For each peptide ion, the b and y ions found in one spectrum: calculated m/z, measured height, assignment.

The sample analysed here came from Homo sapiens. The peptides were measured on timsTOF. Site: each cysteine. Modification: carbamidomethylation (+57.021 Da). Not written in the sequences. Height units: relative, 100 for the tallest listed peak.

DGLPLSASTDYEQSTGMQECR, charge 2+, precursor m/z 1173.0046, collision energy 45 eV
383.193 = 68% = b4
496.277 = 57% = b5
583.309 = 100% = b6
592.251 = 55% = y4
780.313 = 38% = y6
842.425 = 46% = b9
881.360 = 64% = y7
957.452 = 53% = b10
1120.516 = 61% = b11
1249.558 = 62% = b12
1503.584 = 57% = y12

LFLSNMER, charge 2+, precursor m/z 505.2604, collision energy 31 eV
261.160 = 27% = b2
304.162 = 16% = y2
435.202 = 7% = y3
549.245 = 10% = y4
636.277 = 74% = y5
749.361 = 100% = y6
896.429 = 17% = y7

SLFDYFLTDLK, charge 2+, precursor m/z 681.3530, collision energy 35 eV
201.123 = 13% = b2
260.197 = 22% = y2
348.192 = 7% = b3
375.224 = 23% = y3
463.219 = 18% = b4
476.271 = 85% = y4
589.356 = 44% = y5
626.282 = 15% = b5
736.424 = 100% = y6
773.350 = 20% = b6
886.435 = 8% = b7
899.487 = 62% = y7
1014.514 = 53% = y8
1161.583 = 37% = y9

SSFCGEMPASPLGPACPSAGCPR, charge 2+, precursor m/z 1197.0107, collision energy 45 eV
489.224 = 100% = y4
668.234 = 39% = b6
904.376 = 54% = y8
967.365 = 38% = b9
1054.397 = 49% = b10
1129.488 = 16% = y11
1264.534 = 32% = b12
1321.555 = 44% = b13
1339.625 = 28% = y13
1594.746 = 32% = y16

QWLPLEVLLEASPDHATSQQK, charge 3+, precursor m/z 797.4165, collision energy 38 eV
275.171 = 25% = y2
315.145 = 35% = b2
400.206 = 29% = y7++
403.230 = 21% = y3
428.229 = 33% = b3
490.262 = 20% = y4
506.246 = 25% = y9++
525.282 = 13% = b4
549.762 = 47% = y10++
585.281 = 40% = y11++
591.310 = 12% = y5
638.366 = 6% = b5
649.802 = 35% = y12++
662.347 = 34% = y6
706.344 = 30% = y13++
762.886 = 33% = y14++
767.409 = 15% = b6
799.406 = 12% = y7
812.420 = 22% = y15++
866.477 = 36% = b7
876.942 = 19% = y16++
900.470 = 28% = b16++
933.484 = 19% = y17++
979.561 = 19% = b8
982.010 = 100% = y18++
994.510 = 36% = b18++
1011.485 = 13% = y9
1038.552 = 34% = y19++
1092.645 = 12% = b9
1098.517 = 18% = y10
1131.592 = 19% = y20++
1169.555 = 17% = y11
1221.688 = 12% = b10
1292.725 = 8% = b11
1298.597 = 11% = y12
1411.681 = 20% = y13
1524.765 = 6% = y14

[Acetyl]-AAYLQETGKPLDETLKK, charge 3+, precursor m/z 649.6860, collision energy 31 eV
275.208 = 24% = y2
348.155 = 31% = b3
367.208 = 60% = y6++
388.292 = 52% = y3
461.239 = 29% = b4
472.277 = 61% = y8++
489.340 = 28% = y4
502.756 = 22% = b9++
564.835 = 49% = y10++
589.298 = 27% = b5
615.359 = 62% = y11++
618.382 = 27% = y5
679.880 = 73% = y12++
718.341 = 20% = b6
733.409 = 35% = y6
743.909 = 73% = y13++
800.451 = 50% = y14++
846.493 = 21% = y7
881.983 = 100% = y15++
917.501 = 59% = y16++
943.546 = 35% = y8
1071.641 = 18% = y9
1128.662 = 15% = y10
1214.642 = 20% = b11
1229.710 = 26% = y11

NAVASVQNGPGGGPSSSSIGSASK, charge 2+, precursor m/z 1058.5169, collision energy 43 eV
285.156 = 100% = b3
305.182 = 39% = y3
356.193 = 13% = b4
443.225 = 37% = b5
449.235 = 84% = y5
542.293 = 29% = b6
649.352 = 38% = y7
670.352 = 42% = b7
736.384 = 41% = y8
823.416 = 36% = y9
1007.500 = 25% = y11
1052.512 = 36% = b12
1064.522 = 66% = y12
1178.565 = 35% = y14
1275.618 = 33% = y15
1332.639 = 34% = y16

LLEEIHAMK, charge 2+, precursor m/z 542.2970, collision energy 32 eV
227.175 = 64% = b2
278.153 = 21% = y2
349.190 = 67% = y3
356.218 = 32% = b3
485.261 = 23% = b4
486.249 = 68% = y4
599.333 = 23% = y5
728.376 = 21% = y6
735.404 = 44% = b6
806.441 = 36% = b7
857.419 = 100% = y7
937.481 = 30% = b8
970.503 = 61% = y8

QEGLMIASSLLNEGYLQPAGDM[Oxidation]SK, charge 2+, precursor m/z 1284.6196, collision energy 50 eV
381.180 = 77% = y3
496.207 = 43% = y4
553.229 = 25% = y5
624.266 = 44% = y6
672.339 = 100% = b6
721.319 = 26% = y7
743.376 = 59% = b7
849.377 = 62% = y8
962.461 = 28% = y9
1030.524 = 33% = b10
1143.608 = 37% = b11
1386.693 = 35% = b13
1425.631 = 26% = y13
1443.715 = 19% = b14

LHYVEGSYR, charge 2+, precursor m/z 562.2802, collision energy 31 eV
251.150 = 24% = b2
338.182 = 34% = y2
414.214 = 30% = b3
482.236 = 42% = y4
513.282 = 29% = b4
611.278 = 66% = y5
642.325 = 11% = b5
699.346 = 50% = b6
710.347 = 18% = y6
873.410 = 100% = y7
949.441 = 11% = b8
1010.469 = 30% = y8

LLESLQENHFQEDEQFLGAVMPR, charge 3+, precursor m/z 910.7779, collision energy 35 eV
272.172 = 75% = y2
356.218 = 36% = b3
372.215 = 46% = y7++
403.212 = 80% = y3
502.281 = 74% = y4
509.779 = 71% = y9++
573.318 = 41% = y5
630.339 = 67% = y6
631.814 = 50% = y11++
670.336 = 58% = b11++
684.393 = 52% = b6
696.335 = 55% = y12++
734.857 = 87% = b12++
743.423 = 83% = y7
792.370 = 72% = b13++
813.435 = 19% = b7
833.898 = 57% = y14++
856.892 = 85% = b14++
890.492 = 51% = y8
920.921 = 51% = b15++
994.455 = 100% = b16++
1018.550 = 41% = y9
1050.997 = 56% = b17++
1079.508 = 25% = b18++
1088.000 = 48% = y18++
1115.027 = 34% = b19++
1144.542 = 52% = y19++
1147.593 = 61% = y10
1164.561 = 19% = b20++
1188.058 = 22% = y20++
1230.081 = 32% = b21++
1252.579 = 74% = y21++
1262.620 = 33% = y11
1468.707 = 34% = b12
1583.734 = 34% = b13
1666.789 = 26% = y14

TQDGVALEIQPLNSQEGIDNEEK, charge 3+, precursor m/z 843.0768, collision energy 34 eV
374.180 = 42% = y6++
634.268 = 52% = y5
685.352 = 81% = b7
736.847 = 100% = y13++
800.876 = 35% = y14++
804.373 = 29% = y7
814.394 = 64% = b8
921.939 = 68% = y16++
927.478 = 28% = b9
933.416 = 44% = y8
1055.537 = 44% = b10
1262.550 = 29% = y11